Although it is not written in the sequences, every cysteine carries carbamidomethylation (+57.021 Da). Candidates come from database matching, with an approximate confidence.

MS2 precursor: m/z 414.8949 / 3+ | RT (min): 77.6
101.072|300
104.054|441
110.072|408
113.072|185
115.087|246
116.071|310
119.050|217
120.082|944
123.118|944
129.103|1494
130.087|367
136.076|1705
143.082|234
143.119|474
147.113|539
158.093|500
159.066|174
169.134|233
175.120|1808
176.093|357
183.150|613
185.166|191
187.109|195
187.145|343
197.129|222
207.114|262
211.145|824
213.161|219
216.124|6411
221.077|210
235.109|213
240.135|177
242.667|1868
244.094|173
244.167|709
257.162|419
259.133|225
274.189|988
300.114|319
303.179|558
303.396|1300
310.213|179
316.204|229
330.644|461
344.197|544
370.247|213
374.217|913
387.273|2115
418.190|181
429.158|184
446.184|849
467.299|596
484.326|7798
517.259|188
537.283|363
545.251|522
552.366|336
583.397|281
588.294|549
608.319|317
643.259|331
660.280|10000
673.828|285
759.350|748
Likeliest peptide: CREVDVPLVR
Estimated confidence: 99%
Mods: only the fixed ones
Calculated monoisotopic mass: 1241.6550 Da
Error: +6.3 ppm
Taxon: Drosophila melanogaster
Precursor neutral mass: 1241.663 Da
Order taken from the database: C1-E3
Annotation:
175.120	y1
274.189	y2
387.273	y3
484.326	y4
242.667	y4(2+)
583.397	y5
446.184	b3
545.251	b4
660.280	b5
330.644	b5(2+)
759.350	b6
158.093	y1-17
257.162	y2-17
370.247	y3-17
467.299	y4-17
300.114	b2-17
429.158	b3-17
643.259	b5-17
418.190	a3
517.259	a4
169.134	VP-28 internal
183.150	PL-28 internal
185.166	LV-28 internal
197.129	VP internal
211.145	PL internal
213.161	LV internal
310.213	VPL internal

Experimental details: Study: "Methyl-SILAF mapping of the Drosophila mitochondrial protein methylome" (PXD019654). The biological material was derived from Drosophila melanogaster. Proteins were digested with trypsin. The fragments were produced by HCD.